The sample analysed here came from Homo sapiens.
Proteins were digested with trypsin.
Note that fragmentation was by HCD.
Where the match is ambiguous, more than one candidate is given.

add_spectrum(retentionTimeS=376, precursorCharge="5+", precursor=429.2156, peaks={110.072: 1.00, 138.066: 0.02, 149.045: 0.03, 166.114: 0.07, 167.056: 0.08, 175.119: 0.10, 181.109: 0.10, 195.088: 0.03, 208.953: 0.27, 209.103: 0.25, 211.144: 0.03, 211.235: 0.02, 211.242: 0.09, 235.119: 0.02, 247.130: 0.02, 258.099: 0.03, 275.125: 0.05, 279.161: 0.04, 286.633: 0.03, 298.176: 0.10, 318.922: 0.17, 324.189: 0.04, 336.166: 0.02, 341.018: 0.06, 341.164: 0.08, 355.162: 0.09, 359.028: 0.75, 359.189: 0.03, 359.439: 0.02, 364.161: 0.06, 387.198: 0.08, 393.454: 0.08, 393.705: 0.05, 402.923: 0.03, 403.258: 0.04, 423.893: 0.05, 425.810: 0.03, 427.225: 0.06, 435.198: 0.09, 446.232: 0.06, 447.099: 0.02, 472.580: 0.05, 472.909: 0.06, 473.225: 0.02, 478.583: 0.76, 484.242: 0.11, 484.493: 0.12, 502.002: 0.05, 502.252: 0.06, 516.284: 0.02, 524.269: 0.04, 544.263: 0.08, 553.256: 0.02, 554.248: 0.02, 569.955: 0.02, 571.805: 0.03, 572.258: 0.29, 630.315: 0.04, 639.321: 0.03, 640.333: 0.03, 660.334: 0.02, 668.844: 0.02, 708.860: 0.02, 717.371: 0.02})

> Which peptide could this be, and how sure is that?
HAPEHHPGHGDRLSPGERR - 99%

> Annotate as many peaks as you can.
110.07	imm. H
166.11	y2 2+
175.12	y1
181.11	a2
195.09	GH internal
209.10	b2
235.12	HP internal
247.13	HH-CO internal
275.13	HH internal
286.63	b5 2+
298.18	LSP internal
324.19	y8 3+
355.16	b6 2+
364.16	PEH internal
425.81	precursor-NH3 5+
427.23	y11 3+
435.20	b4
446.23	y12 3+
478.58	y13 3+
524.27	y14 3+
544.26	a5
554.25	b5-H2O
569.96	y15 3+
571.81	y10 2+
572.26	b5
640.33	y11 2+
660.33	y12-NH3 2+
668.84	y12 2+
708.86	y13-NH3 2+
717.37	y13 2+

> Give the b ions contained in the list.
b2, b4, b5 and b6.